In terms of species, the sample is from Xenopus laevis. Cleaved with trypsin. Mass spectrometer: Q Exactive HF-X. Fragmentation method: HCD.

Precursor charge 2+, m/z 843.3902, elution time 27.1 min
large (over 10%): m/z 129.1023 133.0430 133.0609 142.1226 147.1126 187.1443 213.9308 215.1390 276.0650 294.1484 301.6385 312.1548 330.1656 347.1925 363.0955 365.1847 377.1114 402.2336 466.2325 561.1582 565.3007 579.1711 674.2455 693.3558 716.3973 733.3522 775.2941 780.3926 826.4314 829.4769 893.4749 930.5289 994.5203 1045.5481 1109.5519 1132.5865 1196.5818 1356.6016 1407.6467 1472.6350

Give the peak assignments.
780.3926 [y7+] | 466.2325 [y4+] | 187.1443 [a2+] | 716.3973 [y7-CH4SO+] | 133.0430 [Imm-C(cam)] | 276.0650 [internal DC(+57.02)] | 365.1847 [y3+] | 215.1390 [b2+] | 402.2336 [y4-CH4SO+] | 893.4749 [y8+] | 294.1484 [y2+] | 994.5203 [y9+] | 1196.5818 [y11+] | 775.2941 [b7-H2O+] | 312.1548 [b3-H2O+] | 565.3007 [y5+] | 1132.5865 [y11-CH4SO+] | 1045.5481 [y10-CH4SO+] | 147.1126 [y1+] | 693.3558 [y6+] | 330.1656 [b3+] | 377.1114 [internal TDC(+57.02)] | 829.4769 [y8-CH4SO+] | 363.0955 [internal DC(+57.02)S] | 129.1023 [y1-H2O+] | 1109.5519 [y10+] | 1407.6467 [y13-CH4SO+] | 930.5289 [y9-CH4SO+] | 1356.6016 [y12+] | 674.2455 [b6-H2O+]

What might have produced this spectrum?
ITDC(+57.02)SDTISQVTAM(+15.99)K (prob. 99%)

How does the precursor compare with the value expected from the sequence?
A theoretical m/z of 843.3897 puts the error at +0.6 ppm.

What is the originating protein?
Olfactomedin-like protein 3 (olfml3, B5MFE9), residues 129 to 143; the same sequence is also encoded elsewhere (other genes: 1).